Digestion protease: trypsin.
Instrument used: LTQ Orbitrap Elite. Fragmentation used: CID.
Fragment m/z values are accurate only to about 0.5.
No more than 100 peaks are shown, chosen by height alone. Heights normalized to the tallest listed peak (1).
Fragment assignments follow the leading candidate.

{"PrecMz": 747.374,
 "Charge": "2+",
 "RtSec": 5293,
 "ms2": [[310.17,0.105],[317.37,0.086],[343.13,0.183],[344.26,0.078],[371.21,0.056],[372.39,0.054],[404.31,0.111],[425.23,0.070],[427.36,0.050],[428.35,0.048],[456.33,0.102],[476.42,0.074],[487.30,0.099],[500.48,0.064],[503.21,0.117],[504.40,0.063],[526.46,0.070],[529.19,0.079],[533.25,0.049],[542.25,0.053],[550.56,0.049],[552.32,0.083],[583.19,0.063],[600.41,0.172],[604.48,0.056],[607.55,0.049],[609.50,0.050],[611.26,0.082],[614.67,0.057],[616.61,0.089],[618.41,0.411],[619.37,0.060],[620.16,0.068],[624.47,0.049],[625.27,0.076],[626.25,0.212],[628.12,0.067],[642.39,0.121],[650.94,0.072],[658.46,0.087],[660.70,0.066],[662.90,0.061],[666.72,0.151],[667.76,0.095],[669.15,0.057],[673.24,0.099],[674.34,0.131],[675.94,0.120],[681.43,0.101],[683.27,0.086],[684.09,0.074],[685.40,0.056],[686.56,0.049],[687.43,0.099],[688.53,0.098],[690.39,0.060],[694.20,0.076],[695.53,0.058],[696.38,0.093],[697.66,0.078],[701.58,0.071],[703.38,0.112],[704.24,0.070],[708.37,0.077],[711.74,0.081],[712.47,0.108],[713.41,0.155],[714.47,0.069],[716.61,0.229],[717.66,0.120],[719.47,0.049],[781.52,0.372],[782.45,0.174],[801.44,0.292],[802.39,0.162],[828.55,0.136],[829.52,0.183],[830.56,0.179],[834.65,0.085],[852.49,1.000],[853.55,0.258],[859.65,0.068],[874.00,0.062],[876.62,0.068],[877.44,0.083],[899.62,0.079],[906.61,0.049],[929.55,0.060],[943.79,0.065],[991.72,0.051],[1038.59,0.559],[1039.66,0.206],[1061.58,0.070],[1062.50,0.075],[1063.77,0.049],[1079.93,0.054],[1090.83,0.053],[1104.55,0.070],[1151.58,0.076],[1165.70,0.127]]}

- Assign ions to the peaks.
  404.31 = y(4); 503.21 = y(5); 618.41 = y(6); 781.52 = y(7); 852.49 = y(8); 1038.59 = y(9); 1151.58 = y(10); 343.13 = b(3); 456.33 = b(4); 642.39 = b(5); 713.41 = b(6); 876.62 = b(7); 600.41 = y(6)-H2O; 624.47 = b(5)-H2O; 625.27 = b(5)-NH3; 696.38 = b(6)-NH3; 685.40 = a(6); 619.37 = y(6) isotope; 714.47 = b(6) isotope; 782.45 = y(7) isotope; 853.55 = y(8) isotope; 1039.66 = y(9) isotope

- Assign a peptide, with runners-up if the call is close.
  LNDLWAYDVTAGR
Certainty: 99%

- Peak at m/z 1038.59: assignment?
  Identity of m/z 1038.59: y(9) - the last 9 residues (WAYDVTAGR), charge 1+.

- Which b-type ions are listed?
  b3, b4, b5, b6 and b7.

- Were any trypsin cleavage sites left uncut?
  None were missed.

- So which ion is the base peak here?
  m/z 852.49 represents y(8), namely the last 8 residues (AYDVTAGR), charge 1+.